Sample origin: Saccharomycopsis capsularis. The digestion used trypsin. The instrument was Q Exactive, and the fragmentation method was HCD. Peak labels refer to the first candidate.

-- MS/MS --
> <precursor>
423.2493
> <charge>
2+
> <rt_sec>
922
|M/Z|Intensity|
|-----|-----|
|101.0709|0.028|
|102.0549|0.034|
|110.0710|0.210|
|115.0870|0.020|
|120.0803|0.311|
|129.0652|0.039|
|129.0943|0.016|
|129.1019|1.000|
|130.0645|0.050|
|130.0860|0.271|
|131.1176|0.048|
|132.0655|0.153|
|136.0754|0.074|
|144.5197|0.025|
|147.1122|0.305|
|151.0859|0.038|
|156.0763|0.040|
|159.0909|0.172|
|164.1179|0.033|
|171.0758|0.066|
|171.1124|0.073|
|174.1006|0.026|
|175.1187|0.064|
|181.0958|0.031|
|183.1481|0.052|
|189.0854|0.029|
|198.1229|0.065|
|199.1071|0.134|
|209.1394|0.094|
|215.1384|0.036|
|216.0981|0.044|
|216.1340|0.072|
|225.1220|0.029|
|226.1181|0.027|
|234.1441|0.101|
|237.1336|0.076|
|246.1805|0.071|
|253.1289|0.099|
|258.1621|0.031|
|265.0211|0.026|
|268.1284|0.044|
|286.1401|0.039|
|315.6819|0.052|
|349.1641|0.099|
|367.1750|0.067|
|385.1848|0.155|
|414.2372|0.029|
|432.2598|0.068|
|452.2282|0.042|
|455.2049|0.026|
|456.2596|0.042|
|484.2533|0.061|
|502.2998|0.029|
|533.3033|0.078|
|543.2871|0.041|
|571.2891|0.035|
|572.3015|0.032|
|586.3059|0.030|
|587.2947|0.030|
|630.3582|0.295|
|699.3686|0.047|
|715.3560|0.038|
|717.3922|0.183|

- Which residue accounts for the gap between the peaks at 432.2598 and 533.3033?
  A residue mass of 101.0477, that of threonine (T), matches the observed gap of 101.0435.

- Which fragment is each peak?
  147.1122 is y1 +K; 246.1805 is y2 +V; 432.2598 is y3 +W; 533.3033 is y4 +T; 630.3582 is y5 +P; 315.6819 is y5++; 717.3922 is y6 +S; 216.1340 is b2 +KS; 414.2372 is b4 +PT; 699.3686 is b6 +WV; 129.1019 is y1-H2O; 130.0860 is y1-NH3; 198.1229 is b2-H2O; 199.1071 is b2-NH3; 268.1284 is internal SPT-H2O; 286.1401 is internal SPT; 367.1750 is internal PTW-H2O; 385.1848 is internal PTW; 484.2533 is internal PTWV; 159.0909 is immonium W

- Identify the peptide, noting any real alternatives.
  KSPTWVK - 0.99

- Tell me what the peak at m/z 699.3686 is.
  The ion at m/z 699.3686 is b6, corresponding to the first 6 residues (KSPTWV), charge 1+.

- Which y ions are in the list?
  y1, y2, y3, y4, y5 and y6.

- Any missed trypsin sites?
  1, after K1.